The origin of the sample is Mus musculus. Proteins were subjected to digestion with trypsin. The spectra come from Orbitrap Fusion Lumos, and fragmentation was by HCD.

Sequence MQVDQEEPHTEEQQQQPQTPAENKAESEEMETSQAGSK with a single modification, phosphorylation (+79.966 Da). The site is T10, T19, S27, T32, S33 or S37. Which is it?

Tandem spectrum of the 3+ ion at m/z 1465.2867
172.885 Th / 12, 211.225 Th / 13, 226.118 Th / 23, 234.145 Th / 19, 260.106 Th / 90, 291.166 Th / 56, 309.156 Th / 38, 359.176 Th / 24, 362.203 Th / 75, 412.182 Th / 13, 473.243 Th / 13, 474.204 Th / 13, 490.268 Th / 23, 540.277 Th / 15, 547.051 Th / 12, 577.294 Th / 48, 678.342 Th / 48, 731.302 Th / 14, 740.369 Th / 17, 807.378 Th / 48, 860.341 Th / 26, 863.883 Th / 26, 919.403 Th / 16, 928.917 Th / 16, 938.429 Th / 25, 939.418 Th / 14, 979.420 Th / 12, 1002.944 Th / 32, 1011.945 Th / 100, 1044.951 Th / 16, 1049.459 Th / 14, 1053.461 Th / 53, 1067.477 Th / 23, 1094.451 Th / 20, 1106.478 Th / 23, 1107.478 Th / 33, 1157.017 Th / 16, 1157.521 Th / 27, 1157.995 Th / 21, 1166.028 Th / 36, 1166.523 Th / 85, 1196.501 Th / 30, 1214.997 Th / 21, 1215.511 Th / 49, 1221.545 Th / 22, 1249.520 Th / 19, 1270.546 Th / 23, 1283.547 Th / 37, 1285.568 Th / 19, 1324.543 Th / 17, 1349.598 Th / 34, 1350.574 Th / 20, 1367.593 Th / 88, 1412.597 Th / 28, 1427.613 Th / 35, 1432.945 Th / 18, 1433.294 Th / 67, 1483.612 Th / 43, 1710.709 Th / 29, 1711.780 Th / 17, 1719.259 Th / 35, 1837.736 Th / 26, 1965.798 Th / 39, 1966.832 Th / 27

It is T19, and not S27, that fits y19^2+ at 1011.945, y12 at 1283.547 and y14 at 1483.612. y22^2+ at 1214.997, b15 at 1837.736 and b16 at 1965.798: consistent with T19, not with T10. The evidence from y7 at 678.342, y8 at 807.378 and y19^2+ at 1011.945 fits T19 and not T32. The location is T19: MQVDQEEPHTEEQQQQPQT[Phospho]PAENKAESEEMETSQAGSK.

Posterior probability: 0.99
Peak labels: y2 +SK (234.145) | y3 +G (291.166) | y4 +A (362.203) | y5 +Q (490.268) | y6 +S (577.294) | y7 +T (678.342) | y8 +E (807.378) | y9 +M (938.429) | y10 +E (1067.477) | y11 +E (1196.501) | y12 +S (1283.547) | y13 +E (1412.597) | y14 +A (1483.612) | y19^2+ (1011.945) | y22^2+ +PQT[Phospho] (1214.997) | y30^2+ (1719.259) | b2 +MQ (260.106) | b3 +V (359.176) | b4 +D (474.204) | b6 +QE (731.302) | b7 +E (860.341) | b9 +PH (1094.451) | b11 +TE (1324.543) | b15 (1837.736) | b15^2+ (919.403) | b16 +Q (1965.798) | b21^2+ (1270.546) | y5-NH3 (473.243) | y10-H2O (1049.459) | y19-H2O^2+ (1002.944) | y20-H3PO4^2+ (1053.461) | y21-NH3^2+ (1157.995) | y22-H3PO4^2+ (1166.028) | y30-NH3^2+ (1710.709) | b21-H3PO4^2+ (1221.545) | internal-QP (226.118) | internal-PAEN (412.182) | internal-PAENK (540.277) | y22-H3PO4^2+ 13C (1166.523)